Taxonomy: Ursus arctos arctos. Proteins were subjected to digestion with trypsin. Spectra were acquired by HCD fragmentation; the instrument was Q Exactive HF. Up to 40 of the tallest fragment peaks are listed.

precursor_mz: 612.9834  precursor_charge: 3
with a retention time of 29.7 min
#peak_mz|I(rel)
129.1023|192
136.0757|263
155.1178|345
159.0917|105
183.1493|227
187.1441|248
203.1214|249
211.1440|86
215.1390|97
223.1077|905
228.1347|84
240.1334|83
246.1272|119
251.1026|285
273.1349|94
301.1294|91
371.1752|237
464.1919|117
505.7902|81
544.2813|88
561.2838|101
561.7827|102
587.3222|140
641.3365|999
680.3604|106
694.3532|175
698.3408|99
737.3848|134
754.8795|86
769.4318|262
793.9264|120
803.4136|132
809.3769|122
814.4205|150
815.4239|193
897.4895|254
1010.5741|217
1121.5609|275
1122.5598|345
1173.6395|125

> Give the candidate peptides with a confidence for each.
SYLNWYLQKPGQSPR (0.99)

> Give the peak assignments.
544.28: y5
641.34: y6
769.43: y7
897.49: y8
1010.57: y9
505.79: y9++
1173.64: y10
587.32: y10++
680.36: y11++
737.38: y12++
793.93: y13++
251.10: b2
223.11: a2
228.13: int LN
273.13: int NW-CO
301.13: int NW
464.19: int NWY
136.08: imm(Y)
159.09: imm(W)

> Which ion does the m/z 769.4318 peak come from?
m/z 769.4318 is identified as y7, representing the last 7 residues (KPGQSPR), charge 1+.

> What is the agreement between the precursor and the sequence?
The expected m/z is 612.9846, making the error -1.9 ppm.

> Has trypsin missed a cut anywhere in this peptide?
No missed sites.

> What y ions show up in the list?
y5, y6, y7, y8, y9, y10, y11, y12 and y13.